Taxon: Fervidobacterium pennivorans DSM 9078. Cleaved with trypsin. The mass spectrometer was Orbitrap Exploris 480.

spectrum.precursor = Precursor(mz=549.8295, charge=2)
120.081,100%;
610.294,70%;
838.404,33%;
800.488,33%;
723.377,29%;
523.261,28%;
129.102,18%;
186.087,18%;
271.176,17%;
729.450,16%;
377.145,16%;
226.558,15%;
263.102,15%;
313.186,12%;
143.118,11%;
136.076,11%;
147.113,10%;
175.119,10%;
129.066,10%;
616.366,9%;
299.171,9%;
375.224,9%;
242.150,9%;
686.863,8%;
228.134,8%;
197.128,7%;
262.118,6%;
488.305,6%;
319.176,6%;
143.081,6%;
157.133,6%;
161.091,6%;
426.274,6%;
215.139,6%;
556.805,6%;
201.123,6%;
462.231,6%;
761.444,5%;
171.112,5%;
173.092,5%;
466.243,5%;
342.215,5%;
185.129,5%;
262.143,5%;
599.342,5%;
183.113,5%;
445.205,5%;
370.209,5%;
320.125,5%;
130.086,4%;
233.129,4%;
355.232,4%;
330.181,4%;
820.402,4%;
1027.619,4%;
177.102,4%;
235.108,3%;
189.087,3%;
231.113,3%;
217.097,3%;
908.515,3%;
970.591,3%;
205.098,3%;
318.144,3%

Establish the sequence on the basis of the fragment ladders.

A precursor at m/z 549.8295 with charge 2+ means a neutral mass of 1097.644 Da.

y series, reading in from the C-terminus, initial value water plus a proton (19.018):
y1 147.113: +128.095 = K
y2 262.143: +115.030 = D
y3 375.224: +113.081 = L/I
y4 488.305: +113.081 = L/I
y5 616.366: +128.061 = Q
y6 729.450: +113.084 = L/I
y7 800.488: +71.038 = A
y9 970.591: +170.103 = a mass that would fit A + V, or G + L/I
y10 1027.619: +57.028 = G
From the final y ion to the full peptide (MH+): 71.03 = A

b series, read from the N-terminus, beginning at a proton (1.007):
b(n) 129.066: +128.059 = a mass that would fit Q, or A + G
b(n) 186.087: +57.021 = G
b(n) 299.171: +113.084 = L/I
b(n) 370.209: +71.038 = A

The sequence assigned to this spectrum is AGGLAIQILDK, and its computed mass is 1097.644 Da. Caveat: nothing in these steps tells L from I.

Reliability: very strong, 99%
What each peak is: 129.066 is b2, 129.102 is y1-H2O, 130.086 is y1-NH3, 147.113 is y1, 186.087 is b3, 228.134 is int GGL, 242.150 is int GLA, 262.143 is y2, 271.176 is a4, 299.171 is b4, 313.186 is int AIQ, 342.215 is a5, 355.232 is int IQI, 370.209 is b5, 375.224 is y3, 426.274 is int LAIQ, 488.305 is y4, 599.342 is y5-NH3, 616.366 is y5, 729.450 is y6, 800.488 is y7, 970.591 is y9, 1027.619 is y10